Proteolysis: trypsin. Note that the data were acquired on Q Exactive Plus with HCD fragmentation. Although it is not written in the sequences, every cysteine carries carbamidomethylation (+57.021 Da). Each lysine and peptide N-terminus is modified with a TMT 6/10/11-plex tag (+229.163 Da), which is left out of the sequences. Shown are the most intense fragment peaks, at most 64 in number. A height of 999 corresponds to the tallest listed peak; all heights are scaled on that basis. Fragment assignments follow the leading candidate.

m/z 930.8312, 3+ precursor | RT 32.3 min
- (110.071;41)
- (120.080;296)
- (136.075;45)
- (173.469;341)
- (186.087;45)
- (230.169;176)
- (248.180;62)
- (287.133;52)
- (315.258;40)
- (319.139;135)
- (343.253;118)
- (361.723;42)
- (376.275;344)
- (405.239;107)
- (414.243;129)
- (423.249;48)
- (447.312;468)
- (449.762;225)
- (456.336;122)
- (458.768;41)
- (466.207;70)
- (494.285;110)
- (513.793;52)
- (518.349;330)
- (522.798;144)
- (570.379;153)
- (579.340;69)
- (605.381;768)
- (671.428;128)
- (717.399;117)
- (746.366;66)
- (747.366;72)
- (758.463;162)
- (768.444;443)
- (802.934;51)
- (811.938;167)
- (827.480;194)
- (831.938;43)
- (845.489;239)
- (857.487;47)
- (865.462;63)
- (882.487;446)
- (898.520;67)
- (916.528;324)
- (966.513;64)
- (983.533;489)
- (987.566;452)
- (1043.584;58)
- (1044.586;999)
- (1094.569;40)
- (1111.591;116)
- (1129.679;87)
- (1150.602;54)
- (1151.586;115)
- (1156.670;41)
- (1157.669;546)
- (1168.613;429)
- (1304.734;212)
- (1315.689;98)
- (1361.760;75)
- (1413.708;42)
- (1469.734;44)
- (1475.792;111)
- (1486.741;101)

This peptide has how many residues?
A total of 23 residues.

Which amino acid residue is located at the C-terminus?
Lysine, symbol K.

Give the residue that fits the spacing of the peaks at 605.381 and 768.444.
The separation is 163.063, consistent with tyrosine (Y) at residue mass 163.063.

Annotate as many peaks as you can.
376.28: y1 +K | 447.31: y2 +A | 518.35: y3 +A | 605.38: y4 +S | 768.44: y5 +Y | 882.49: y6 +N | 983.53: y7 +T | 1111.59: y8 +Q | 1168.61: y9 +G | 1315.69: y10 +F | 1486.74: y12 +GN | 343.25: b1 +I | 456.34: b2 +I | 570.38: b3 +N | 671.43: b4 +T | 758.46: b5 +S | 845.49: b6 +S | 916.53: b7 +A | 987.57: b8 +A | 1044.59: b9 +G | 1157.67: b10 +L | 1304.73: b11 +F | 1361.76: b12 +G | 1475.79: b13 +N | 865.46: y6-NH3 | 966.51: y7-NH3 | 1094.57: y8-NH3 | 1150.60: y9-H2O | 1151.59: y9-NH3 | 827.48: b6-H2O | 898.52: b7-H2O | 315.26: a1 | 1129.68: a10 | 186.09: GQ internal | 287.13: GQT internal | 319.14: FGN internal | 466.21: FGNF internal | 120.08: F immonium | 136.08: Y immonium | 230.17: whole tag

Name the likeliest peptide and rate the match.
IINTSSAAGLFGNFGQTNYSAAK, 99%

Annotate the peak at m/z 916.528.
Ion: b7. m/z: 916.528. Corresponds to the first 7 residues (IINTSSA), charge 1+.

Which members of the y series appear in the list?
y1, y2, y3, y4, y5, y6, y7, y8, y9, y10 and y12.